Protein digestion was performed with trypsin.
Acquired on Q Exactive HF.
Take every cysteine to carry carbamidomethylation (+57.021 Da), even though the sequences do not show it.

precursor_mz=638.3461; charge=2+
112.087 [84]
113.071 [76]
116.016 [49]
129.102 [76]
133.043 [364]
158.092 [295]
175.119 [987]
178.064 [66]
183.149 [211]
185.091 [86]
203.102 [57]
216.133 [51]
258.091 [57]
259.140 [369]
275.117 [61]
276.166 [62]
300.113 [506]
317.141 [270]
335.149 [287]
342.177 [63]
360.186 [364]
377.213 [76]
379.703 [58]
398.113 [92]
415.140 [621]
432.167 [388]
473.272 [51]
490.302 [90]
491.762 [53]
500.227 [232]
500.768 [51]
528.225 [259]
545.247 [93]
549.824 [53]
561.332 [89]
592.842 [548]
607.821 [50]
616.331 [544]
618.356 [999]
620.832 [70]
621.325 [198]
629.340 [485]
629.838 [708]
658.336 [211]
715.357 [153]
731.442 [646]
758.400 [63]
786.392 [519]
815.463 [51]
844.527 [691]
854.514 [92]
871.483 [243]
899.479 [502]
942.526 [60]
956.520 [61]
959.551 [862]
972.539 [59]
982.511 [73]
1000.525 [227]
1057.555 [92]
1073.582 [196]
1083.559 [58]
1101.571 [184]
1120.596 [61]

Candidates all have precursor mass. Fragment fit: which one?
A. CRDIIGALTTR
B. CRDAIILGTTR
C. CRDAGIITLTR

Select A (CRDIIGALTTR). The b and y ions that match come to 19 for A, 11 for B and 11 for C.

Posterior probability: 99%
Ions assigned:
175.119	y1
276.166	y2
377.213	y3
490.302	y4
561.332	y5
618.356	y6
731.442	y7
844.527	y8
959.551	y9
317.141	b2
432.167	b3
545.247	b4
658.336	b5
715.357	b6
786.392	b7
899.479	b8
1000.525	b9
500.768	b9²⁺
1101.571	b10
158.092	y1-NH3
259.140	y2-NH3
360.186	y3-NH3
473.272	y4-NH3
942.526	y9-NH3
549.824	y10-NH3²⁺
300.113	b2-NH3
415.140	b3-NH3
528.225	b4-NH3
982.511	b9-H2O
491.762	b9-H2O²⁺
1083.559	b10-H2O
133.043	a1
758.400	a7
871.483	a8
1073.582	a10
629.340	prec-H2O²⁺
629.838	prec-NH3²⁺
185.091	int TT-H2O
203.102	int TT
112.087	Imm-R-NH3